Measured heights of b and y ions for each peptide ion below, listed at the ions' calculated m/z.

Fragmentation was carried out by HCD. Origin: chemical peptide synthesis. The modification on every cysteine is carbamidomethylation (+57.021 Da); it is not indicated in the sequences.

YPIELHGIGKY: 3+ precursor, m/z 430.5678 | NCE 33
picco 537.3031: 999 = y5
picco 515.2900: 873 = y9++
picco 182.0812: 827 = y1
picco 674.3621: 766 = y6
picco 916.4887: 686 = y8
picco 563.8164: 609 = y10++
picco 367.1976: 516 = y3
picco 337.6847: 433 = y6++
picco 787.4461: 428 = y7
picco 458.7480: 378 = y8++
picco 310.1761: 289 = y2
picco 394.2267: 267 = y7++
picco 1029.5728: 256 = y9
picco 261.1234: 206 = b2
picco 480.2816: 160 = y4
picco 503.2500: 121 = b4
picco 554.8111: 79 = b10++
picco 616.3341: 37 = b5
picco 405.7109: 37 = b7++
picco 810.4145: 21 = b7

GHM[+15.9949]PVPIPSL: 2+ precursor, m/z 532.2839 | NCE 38
picco 316.1867: 999 = y3
picco 342.1230: 733 = b3
picco 538.2442: 459 = b5
picco 219.1339: 444 = y2
picco 195.0876: 351 = b2
picco 132.1019: 280 = y1
picco 748.3810: 188 = b7
picco 110.0706: 147 = H immonium
picco 318.1521: 136 = b6++
picco 439.1758: 106 = b4
picco 635.2970: 73 = b6

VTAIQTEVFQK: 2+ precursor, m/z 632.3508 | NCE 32
picco 879.4570: 999 = y7
picco 751.3985: 989 = y6
picco 422.2398: 893 = y3
picco 201.1234: 686 = b2
picco 1063.5782: 680 = y9
picco 272.1605: 575 = b3
picco 992.5411: 488 = y8
picco 521.3082: 416 = y4
picco 650.3508: 290 = y5
picco 275.1714: 275 = y2
picco 147.1128: 225 = y1
picco 1164.6259: 174 = y10
picco 385.2445: 151 = b4
picco 440.2322: 114 = y7++
picco 496.7742: 86 = y8++
picco 743.3934: 40 = b7
picco 513.3031: 32 = b5
picco 614.3508: 24 = b6
picco 582.8166: 23 = y10++
picco 842.4618: 9 = b8
picco 989.5302: 3 = b9

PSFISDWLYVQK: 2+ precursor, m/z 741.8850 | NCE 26
picco 1038.5255: 999 = y8
picco 332.1605: 953 = b3
picco 185.0921: 606 = b2
picco 537.3031: 469 = y4
picco 445.2445: 459 = b4
picco 374.2398: 335 = y3
picco 275.1714: 333 = y2
picco 1151.6095: 327 = y9
picco 1298.6780: 303 = y10
picco 836.4665: 281 = y6
picco 951.4935: 276 = y7
picco 647.3035: 248 = b6
picco 1385.7100: 228 = y11
picco 147.1128: 217 = y1
picco 650.3872: 165 = y5
picco 532.2766: 142 = b5
picco 946.4669: 140 = b8
picco 1109.5303: 101 = b9
picco 1208.5986: 71 = b10
picco 649.8426: 47 = y10++
picco 1336.6572: 39 = b11
picco 576.3084: 20 = y9++

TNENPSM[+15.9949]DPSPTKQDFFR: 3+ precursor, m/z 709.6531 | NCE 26
picco 834.8879: 999 = y14++
picco 611.8144: 410 = y10++
picco 891.9094: 321 = y15++
picco 216.0979: 315 = b2
picco 956.4307: 292 = y16++
picco 345.1405: 152 = b3
picco 459.1834: 125 = b4
picco 519.7720: 86 = y8++
picco 786.3616: 83 = y13++
picco 1222.6215: 80 = y10
picco 669.3279: 51 = y11++
picco 905.3306: 51 = b8
picco 469.2558: 38 = y3
picco 742.8456: 38 = y12++
picco 712.3413: 25 = y5
picco 1038.5367: 24 = y8
picco 563.2880: 18 = y9++
picco 175.1190: 16 = y1
picco 584.2827: 14 = y4
picco 1013.4521: 13 = y17++
picco 840.4363: 10 = y6
picco 420.7218: 8 = y6++
picco 941.4839: 4 = y7
picco 556.2361: 4 = b5
picco 1337.6484: 4 = y11
picco 643.2682: 4 = b6
picco 471.2456: 3 = y7++
picco 322.1874: 3 = y2

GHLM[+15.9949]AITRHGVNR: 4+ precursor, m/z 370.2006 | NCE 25
picco 420.2334: 999 = y7++
picco 512.2939: 257 = y9++
picco 476.7754: 202 = y8++
picco 526.2442: 170 = b5
picco 195.0876: 124 = b2
picco 455.2071: 97 = b4
picco 289.1619: 86 = y2
picco 308.1717: 82 = b3
picco 428.5716: 72 = y11+++
picco 445.2518: 59 = y4
picco 369.7095: 43 = y6++
picco 585.8116: 38 = y10++
picco 582.3107: 37 = y5
picco 228.1072: 30 = b4++
picco 345.1835: 28 = b9+++
picco 318.1860: 27 = y8+++
picco 175.1190: 25 = y1
picco 545.7823: 21 = b10++
picco 388.2303: 21 = y3
picco 390.8769: 16 = y10+++
picco 448.7422: 16 = b8++
picco 263.6258: 15 = b5++
picco 280.4913: 13 = y7+++
picco 474.2578: 12 = y12+++
picco 341.8651: 12 = y9+++
picco 364.1907: 9 = b10+++
picco 223.1295: 6 = y4++
picco 896.4771: 3 = b8
picco 435.2278: 3 = b12+++
picco 194.6188: 2 = y3++

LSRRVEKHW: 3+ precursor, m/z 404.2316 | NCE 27
picco 503.7989: 999 = b8++
picco 435.2694: 833 = b7++
picco 205.0972: 463 = y1
picco 342.1561: 182 = y2
picco 371.2219: 121 = b6++
picco 869.5316: 61 = b7
picco 257.1664: 61 = b4++
picco 741.4366: 54 = b6
picco 357.2245: 38 = b3
picco 470.2510: 21 = y3
picco 612.3940: 12 = b5